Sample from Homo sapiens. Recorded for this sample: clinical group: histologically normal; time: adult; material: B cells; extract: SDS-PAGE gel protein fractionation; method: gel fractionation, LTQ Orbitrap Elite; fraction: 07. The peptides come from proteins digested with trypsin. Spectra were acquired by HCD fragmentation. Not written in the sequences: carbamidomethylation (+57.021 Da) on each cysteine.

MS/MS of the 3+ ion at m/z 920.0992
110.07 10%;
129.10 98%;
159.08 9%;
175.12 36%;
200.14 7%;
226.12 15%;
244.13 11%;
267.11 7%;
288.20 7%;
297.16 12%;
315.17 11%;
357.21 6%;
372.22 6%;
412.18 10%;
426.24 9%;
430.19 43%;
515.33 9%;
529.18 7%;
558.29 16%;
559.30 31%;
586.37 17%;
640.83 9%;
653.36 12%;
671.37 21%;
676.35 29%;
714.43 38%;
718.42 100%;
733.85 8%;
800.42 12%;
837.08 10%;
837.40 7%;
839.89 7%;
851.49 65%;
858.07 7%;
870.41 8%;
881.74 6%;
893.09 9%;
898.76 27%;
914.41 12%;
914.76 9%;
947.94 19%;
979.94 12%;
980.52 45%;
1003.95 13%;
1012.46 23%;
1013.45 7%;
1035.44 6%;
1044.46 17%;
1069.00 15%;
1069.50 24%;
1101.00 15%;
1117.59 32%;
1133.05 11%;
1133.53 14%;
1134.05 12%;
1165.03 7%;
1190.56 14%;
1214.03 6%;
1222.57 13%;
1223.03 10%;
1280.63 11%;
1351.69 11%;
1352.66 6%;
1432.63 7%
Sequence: DAKDKLESEM(ox)EDAYHEHQANLLR, probability 0.98
Explained intensity: 63%; Species: Homo sapiens; Neutral mass: 2757.276 Da
Fragment assignments: 110.07 = immonium H, 159.08 = a2, 175.12 = y1, 200.14 = internal-AK, 244.13 = internal-KD, 267.11 = internal-HE, 288.20 = y2, 297.16 = b3-H2O, 315.17 = b3, 357.21 = internal-DKL, 372.22 = internal-KDK, 412.18 = b4-H2O, 426.24 = y7++, 430.19 = b4, 515.33 = y4, 558.29 = b5, 559.30 = y9++, 586.37 = y5, 640.83 = y10++, 653.36 = b6-H2O, 671.37 = b6, 676.35 = y11++, 714.43 = y6, 800.42 = b7, 851.49 = y7, 898.76 = precursor-CH4SO+++, 947.94 = y16-CH4SO++, 979.94 = y16++, 980.52 = y8, 1012.46 = y17-CH4SO++, 1044.46 = y17++, 1069.00 = y18-CH4SO++, 1069.50 = y18-CH4SO++ M+1, 1101.00 = y18++, 1117.59 = y9, 1190.56 = y20-CH4SO++, 1222.57 = y20++, 1351.69 = y11